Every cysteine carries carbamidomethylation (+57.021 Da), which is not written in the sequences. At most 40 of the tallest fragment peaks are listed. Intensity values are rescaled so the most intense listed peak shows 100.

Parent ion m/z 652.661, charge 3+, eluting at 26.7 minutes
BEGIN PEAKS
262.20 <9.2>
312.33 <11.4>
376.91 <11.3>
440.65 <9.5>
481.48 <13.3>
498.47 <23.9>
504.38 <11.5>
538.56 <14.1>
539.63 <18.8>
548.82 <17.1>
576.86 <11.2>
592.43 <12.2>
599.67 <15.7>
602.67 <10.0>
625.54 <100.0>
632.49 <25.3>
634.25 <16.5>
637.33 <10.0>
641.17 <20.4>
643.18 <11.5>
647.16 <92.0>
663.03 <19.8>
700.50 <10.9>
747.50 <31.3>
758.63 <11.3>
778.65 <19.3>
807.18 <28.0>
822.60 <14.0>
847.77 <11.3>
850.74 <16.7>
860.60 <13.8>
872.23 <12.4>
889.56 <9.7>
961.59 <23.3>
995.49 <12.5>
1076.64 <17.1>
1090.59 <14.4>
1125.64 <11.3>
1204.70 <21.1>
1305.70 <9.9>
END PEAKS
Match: GRGWGHTGADTLDKLESR
Match confidence: confident, 99%
Mods: none | Elemental formula: C82H130N28O28 | Calculated monoisotopic mass: 1954.9609 Da | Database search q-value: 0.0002 | Precursor neutral mass: 1954.961 Da | Stretches of unproven order: G1-R2, G3-H6, G8-A9, L15-E16, S17-R18
Fragment assignments:
262.20 y2
504.38 y4
632.49 y5
747.50 y6
860.60 y7
961.59 y8
481.48 y8++
1076.64 y9
1204.70 y11
1305.70 y12
872.23 y16++
376.91 b7++
440.65 b9++
995.49 b10
498.47 b10++
548.82 b11++
663.03 b13++
647.16 precursor-H2O+++

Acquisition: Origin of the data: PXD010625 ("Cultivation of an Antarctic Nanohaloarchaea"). Recorded for this sample: run type: fraction series; organism: Candidatus Nanohaloarchaeum antarcticus with Halorubrum lacusprofundi (enrichment co-culture); material: cells (whole cell protein extract); extract: SDS-PAGE gel slice, in-gel trypsin digest; fraction: gel slice 52-95 kDa. Proteins were proteolysed with trypsin. What were the spectra measured on? Orbitrap Fusion Lumos. Low-resolution MS/MS; allow 0.5 m/z on fragment masses.